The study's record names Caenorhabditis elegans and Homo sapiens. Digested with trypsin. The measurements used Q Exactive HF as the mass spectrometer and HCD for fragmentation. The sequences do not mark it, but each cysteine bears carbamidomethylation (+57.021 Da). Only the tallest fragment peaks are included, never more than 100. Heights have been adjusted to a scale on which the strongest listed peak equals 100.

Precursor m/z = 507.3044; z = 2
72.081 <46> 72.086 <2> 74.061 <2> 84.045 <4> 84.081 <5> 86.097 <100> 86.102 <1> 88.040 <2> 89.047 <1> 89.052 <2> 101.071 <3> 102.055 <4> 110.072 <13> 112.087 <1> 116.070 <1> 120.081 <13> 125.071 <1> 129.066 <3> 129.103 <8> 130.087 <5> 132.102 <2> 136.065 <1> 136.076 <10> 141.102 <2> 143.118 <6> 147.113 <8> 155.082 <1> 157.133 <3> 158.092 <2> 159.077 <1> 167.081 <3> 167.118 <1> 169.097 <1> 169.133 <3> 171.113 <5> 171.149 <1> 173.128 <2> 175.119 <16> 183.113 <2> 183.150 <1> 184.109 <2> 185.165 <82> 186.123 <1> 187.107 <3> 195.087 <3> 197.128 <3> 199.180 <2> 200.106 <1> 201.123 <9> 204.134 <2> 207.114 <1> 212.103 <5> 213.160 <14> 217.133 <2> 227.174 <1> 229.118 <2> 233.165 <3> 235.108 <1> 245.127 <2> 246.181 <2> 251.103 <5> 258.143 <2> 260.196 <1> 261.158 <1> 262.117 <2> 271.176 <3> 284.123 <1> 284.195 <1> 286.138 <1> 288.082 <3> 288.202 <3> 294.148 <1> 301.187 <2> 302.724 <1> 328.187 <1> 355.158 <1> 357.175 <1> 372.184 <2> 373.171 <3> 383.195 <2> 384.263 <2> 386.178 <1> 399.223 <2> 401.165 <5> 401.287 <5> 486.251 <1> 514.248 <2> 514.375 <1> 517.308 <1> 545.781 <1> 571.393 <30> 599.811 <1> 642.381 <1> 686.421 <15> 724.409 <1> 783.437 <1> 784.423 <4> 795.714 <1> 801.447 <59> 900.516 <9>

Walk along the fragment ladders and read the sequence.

The precursor m/z of 507.3044 at charge 2+ translates to a neutral mass of 1012.594 Da.

y-ion series, C-terminus onward, starting at 19.018 (water plus a proton):
y1 175.119: +156.101 = R
y2 288.202: +113.083 = L/I
y3 401.287: +113.085 = L/I
y4 514.375: +113.088 = L/I
y5 571.393: +57.018 = G
y6 686.421: +115.028 = D
y7 801.447: +115.026 = tentatively D
y8 900.516: +99.069 = V
MH+ exceeds the last y ion by 113.09, corresponding to L/I

The b series goes from the N-terminus, and its starting value is a proton (1.007):
b2 213.160: +212.153 = a mass that would fit L/I + V
b3 328.187: +115.027 = tentatively D

That gives LV[115.027 Da]DGLLLR; these steps do not settle the rest. I and L are not distinguished.

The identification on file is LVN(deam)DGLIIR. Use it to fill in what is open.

N(deam) accounts for the 115.027 gap (calc. 115.027).
Whole peptide: calculated 1012.592 Da, measured 1012.594.

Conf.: very strong
Fragment annotation: 175.119 y_1, 288.202 y_2, 401.287 y_3, 514.375 y_4, 571.393 y_5, 686.421 y_6, 801.447 y_7, 900.516 y_8, 213.160 b_2, 328.187 b_3, 158.092 y_1-NH3, 271.176 y_2-NH3, 384.263 y_3-NH3, 783.437 y_7-H2O, 784.423 y_7-NH3, 185.165 a_2, 143.118 int(GL-CO), 171.113 int(GL), 199.180 int(LI-CO), 227.174 int(LI), 284.195 int(GLI), 286.138 int(DGL), 288.082 int(N(deam)DG), 399.223 int(DGLI), 401.165 int(N(deam)DGL), 72.081 imm. V, 86.097 imm. L/I, 88.040 imm. D, 112.087 imm. R-NH3